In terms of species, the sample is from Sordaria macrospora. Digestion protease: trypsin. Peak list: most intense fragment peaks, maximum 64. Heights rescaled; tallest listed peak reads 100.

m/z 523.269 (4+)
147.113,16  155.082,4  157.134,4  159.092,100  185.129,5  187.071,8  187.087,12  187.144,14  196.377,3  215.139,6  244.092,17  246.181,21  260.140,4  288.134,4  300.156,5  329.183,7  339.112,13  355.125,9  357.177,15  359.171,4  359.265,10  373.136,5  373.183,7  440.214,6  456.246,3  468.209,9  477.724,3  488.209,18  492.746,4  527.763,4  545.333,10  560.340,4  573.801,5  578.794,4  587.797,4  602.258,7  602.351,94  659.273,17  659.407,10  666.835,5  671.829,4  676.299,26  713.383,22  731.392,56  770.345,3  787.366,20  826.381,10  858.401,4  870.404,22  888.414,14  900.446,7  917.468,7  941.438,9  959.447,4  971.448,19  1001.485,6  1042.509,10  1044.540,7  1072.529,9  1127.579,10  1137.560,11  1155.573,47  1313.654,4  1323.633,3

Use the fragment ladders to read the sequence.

With a charge of 4+, the precursor at m/z 523.269 amounts to 2089.047 Da as a neutral molecule.

Series: y; read from: C-terminus; start: water plus a proton (19.018):
y1 147.113: +128.095 = K
y2 246.181: +99.068 = V
y3 359.265: +113.084 = L/I
y 545.333: +186.068 = a gap that could be W, or A + D, or E + G
y 602.351: +57.018 = G
y 731.392: +129.041 = E
y 917.468: +186.076 = W
End of the y ladder to MH+: 1172.59 = an open gap

We read the b series from the N-terminus, starting from a proton (1.007):
b 373.183: +372.176 = maybe W + W
b 488.209: +115.026 = D
b 602.258: +114.049 = N
b 659.273: +57.015 = G
b 787.366: +128.093 = K
b 888.414: +101.048 = T
b 1001.485: +113.071 = L/I
b 1072.529: +71.044 = A

Between the cleavages of b 1072.529 and y 917.468, by the precursor mass: 101.06 = T

Putting the steps together: <372.176>DNGKTLATWEG<186.068>LVK. This is not a full sequence. L = Leu or Ile.

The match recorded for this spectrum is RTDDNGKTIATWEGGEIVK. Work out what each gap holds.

372.176 = RTD (calculated 372.176)
186.068 = GE (calculated 186.064)
Total: 2089.044 Da calculated, 2089.047 Da from the precursor.

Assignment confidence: 0.99
Annotation: 147.11 [y1]; 157.13 [IA-28 internal]; 159.09 [imm W]; 185.13 [IA internal]; 187.07 [EG internal]; 187.14 [TI-28 internal]; 215.14 [TI internal]; 244.09 [EGG internal]; 246.18 [y2]; 260.14 [TW-28 internal]; 288.13 [TW internal]; 300.16 [GEI internal]; 357.18 [GGEI internal]; 359.17 [ATW internal]; 359.27 [y3]; 373.14 [EGGE internal]; 373.18 [b3]; 488.21 [b4]; 492.75 [b9-17^2]; 527.76 [b10-18^2]; 545.33 [y5]; 602.26 [b5]; 602.35 [y6]; 659.27 [b6]; 671.83 [b12-17^2]; 713.38 [y7-18]; 731.39 [y7]; 770.35 [b7-17]; 787.37 [b7]; 870.40 [b8-18]; 888.41 [b8]; 900.45 [y8-17]; 917.47 [y8]; 1001.49 [b9]; 1044.54 [a10]; 1072.53 [b10]; 1155.57 [b11-18]